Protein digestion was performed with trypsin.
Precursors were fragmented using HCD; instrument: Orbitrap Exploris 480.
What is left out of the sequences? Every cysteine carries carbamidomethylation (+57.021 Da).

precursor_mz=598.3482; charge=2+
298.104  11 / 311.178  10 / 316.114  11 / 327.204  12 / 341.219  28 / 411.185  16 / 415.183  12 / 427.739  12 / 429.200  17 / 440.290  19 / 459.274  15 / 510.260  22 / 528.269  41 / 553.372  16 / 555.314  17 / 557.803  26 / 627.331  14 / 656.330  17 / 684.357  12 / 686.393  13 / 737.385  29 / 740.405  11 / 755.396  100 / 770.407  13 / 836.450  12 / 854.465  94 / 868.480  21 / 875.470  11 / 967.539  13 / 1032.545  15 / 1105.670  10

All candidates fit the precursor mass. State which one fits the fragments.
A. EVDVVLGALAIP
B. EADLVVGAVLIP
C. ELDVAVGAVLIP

B
Matched ions (b and y): 1 for A, 8 for B and 6 for C.

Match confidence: almost certain
Peak labels: 298.104 -> b3-H2O, 316.114 -> b3, 327.204 -> int(VVGA), 341.219 -> int(GAVL), 411.185 -> b4-H2O, 429.200 -> b4, 510.260 -> b5-H2O, 528.269 -> b5, 627.331 -> b6, 684.357 -> b7, 737.385 -> b8-H2O, 755.396 -> b8, 836.450 -> b9-H2O, 854.465 -> b9, 967.539 -> b10